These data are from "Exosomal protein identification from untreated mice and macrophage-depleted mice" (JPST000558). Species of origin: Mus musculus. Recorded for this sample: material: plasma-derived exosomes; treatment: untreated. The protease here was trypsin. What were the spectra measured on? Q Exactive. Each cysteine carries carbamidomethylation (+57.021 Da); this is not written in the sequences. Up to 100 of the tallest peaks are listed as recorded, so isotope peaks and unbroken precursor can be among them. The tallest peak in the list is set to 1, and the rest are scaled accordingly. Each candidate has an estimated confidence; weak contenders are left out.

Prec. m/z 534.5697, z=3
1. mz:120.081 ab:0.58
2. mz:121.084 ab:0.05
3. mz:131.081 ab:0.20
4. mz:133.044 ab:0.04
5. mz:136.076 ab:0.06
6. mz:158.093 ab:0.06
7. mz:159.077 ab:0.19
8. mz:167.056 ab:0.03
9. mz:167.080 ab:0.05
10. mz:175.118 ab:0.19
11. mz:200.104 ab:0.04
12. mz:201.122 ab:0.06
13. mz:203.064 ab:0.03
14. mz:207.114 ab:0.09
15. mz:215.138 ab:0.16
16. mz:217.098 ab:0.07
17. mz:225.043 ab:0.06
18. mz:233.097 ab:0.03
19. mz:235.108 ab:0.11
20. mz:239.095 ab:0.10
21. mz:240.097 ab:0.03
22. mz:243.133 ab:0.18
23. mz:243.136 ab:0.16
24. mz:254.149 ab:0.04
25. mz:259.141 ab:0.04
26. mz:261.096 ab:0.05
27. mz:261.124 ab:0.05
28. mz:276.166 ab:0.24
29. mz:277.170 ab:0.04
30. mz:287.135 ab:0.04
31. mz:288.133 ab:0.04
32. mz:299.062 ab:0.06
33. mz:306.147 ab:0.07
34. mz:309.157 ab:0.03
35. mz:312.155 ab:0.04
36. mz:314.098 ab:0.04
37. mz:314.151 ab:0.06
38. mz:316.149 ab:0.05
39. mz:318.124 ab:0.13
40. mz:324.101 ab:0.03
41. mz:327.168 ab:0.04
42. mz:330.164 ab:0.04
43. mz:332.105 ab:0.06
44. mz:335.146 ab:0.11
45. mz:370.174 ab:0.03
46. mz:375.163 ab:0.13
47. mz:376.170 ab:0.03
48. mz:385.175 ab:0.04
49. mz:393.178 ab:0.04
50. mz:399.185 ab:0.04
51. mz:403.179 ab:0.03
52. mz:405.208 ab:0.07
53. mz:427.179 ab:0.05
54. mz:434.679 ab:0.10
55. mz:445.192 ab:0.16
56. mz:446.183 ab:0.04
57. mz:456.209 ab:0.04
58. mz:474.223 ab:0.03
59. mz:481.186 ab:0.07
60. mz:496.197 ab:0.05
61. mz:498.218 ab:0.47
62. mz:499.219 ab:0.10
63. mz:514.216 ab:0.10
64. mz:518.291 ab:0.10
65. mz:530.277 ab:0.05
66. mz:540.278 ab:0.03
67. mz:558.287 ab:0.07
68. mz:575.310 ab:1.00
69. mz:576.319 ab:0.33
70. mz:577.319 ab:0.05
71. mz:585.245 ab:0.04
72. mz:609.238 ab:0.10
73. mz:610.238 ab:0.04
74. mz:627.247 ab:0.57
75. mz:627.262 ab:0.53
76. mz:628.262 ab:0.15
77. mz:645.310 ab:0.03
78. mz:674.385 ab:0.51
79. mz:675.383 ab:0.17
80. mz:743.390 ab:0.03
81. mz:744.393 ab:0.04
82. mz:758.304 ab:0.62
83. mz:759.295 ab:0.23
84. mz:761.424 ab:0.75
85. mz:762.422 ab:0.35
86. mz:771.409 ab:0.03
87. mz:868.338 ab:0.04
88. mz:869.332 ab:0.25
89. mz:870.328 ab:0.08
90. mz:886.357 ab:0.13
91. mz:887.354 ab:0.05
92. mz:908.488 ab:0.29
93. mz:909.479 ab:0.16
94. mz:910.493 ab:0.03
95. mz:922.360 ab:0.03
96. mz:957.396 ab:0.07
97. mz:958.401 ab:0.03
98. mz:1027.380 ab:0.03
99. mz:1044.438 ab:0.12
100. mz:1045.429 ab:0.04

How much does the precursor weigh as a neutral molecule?
It is 1600.687 Da, since (m/z − 1.00728) × 3 gives that value.

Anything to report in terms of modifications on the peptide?
Modifications to report: none.

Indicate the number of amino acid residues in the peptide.
A total of 13 residues.

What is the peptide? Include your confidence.
LESDISAQMEYCR
How sure: firm, 99%
Not ruled out: -

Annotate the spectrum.
ion	m/z
imm(C(cam))	133.044
imm(Y)	136.076
y1-NH3+	158.093
y1+	175.118
a2+	215.138
b2+	243.133
SAQ internal	287.135
b3-H2O+	312.155
SDI internal	316.149
y2-NH3+	318.124
b3+	330.164
y2+	335.146
b4-H2O+	427.179
y6-H2O++	434.679
b4+	445.192
y3-NH3+	481.186
y3+	498.218
y3+ M+1	499.219
b5-H2O+	540.278
b5+	558.287
y4-H2O+	609.238
y4-H2O+ M+1	610.238
y4+	627.262
y4+ M+1	628.262
b6+	645.310
y5+	758.304
y6-H2O+	868.338
y6-NH3+	869.332
y6+	886.357
y6+ M+1	887.354
y7+	957.396
y7+ M+1	958.401
y8-NH3+	1027.380
y8+	1044.438

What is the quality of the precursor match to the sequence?
That is an error of +0.7 ppm, since the calculated m/z is 534.5693.

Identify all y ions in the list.
y1, y2, y3, y4, y5, y6, y7 and y8.

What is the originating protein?
Fibrinogen beta chain (Fgb, Q8K0E8), residues 202 to 214.

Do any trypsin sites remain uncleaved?
It has none.